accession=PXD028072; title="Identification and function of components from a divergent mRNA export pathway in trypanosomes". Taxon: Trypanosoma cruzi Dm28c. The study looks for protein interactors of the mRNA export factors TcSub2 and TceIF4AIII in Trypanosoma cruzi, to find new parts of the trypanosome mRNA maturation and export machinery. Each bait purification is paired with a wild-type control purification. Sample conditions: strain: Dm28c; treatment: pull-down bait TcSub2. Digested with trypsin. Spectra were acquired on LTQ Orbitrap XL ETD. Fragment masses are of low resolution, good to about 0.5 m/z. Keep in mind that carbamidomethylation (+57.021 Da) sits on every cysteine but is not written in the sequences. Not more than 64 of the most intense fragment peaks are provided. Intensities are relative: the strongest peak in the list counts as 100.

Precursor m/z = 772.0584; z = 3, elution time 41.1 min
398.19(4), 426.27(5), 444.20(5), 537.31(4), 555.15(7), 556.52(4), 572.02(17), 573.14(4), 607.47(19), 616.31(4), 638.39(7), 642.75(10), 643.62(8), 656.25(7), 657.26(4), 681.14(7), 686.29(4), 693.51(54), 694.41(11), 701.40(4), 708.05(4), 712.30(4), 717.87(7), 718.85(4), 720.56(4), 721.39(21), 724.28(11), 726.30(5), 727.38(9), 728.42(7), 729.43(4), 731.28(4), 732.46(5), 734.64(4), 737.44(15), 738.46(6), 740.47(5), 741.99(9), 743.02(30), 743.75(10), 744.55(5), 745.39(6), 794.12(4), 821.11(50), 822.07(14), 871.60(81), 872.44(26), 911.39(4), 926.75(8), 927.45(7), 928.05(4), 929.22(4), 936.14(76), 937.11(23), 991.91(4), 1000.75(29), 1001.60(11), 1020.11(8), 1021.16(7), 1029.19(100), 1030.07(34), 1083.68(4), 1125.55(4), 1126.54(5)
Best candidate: SGIGEETVGVTAAPQSEEQLRR, probability 99%
Modifications: none | Theoretical neutral mass: 2313.1561 Da | Cleavages seen: 10 of 21 | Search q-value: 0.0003 | Species: Trypanosoma cruzi
Ion assignments:
1029.19	y19++
871.60	y16++
936.14	y17++ or b19++
693.51	y12++
821.11	y15++
743.02	y13++ or b16++
1000.75	y18++
607.47	y10++
572.02	y9++
724.28	y20+++
642.75	y11++
656.25	b7-H2O
701.40	y5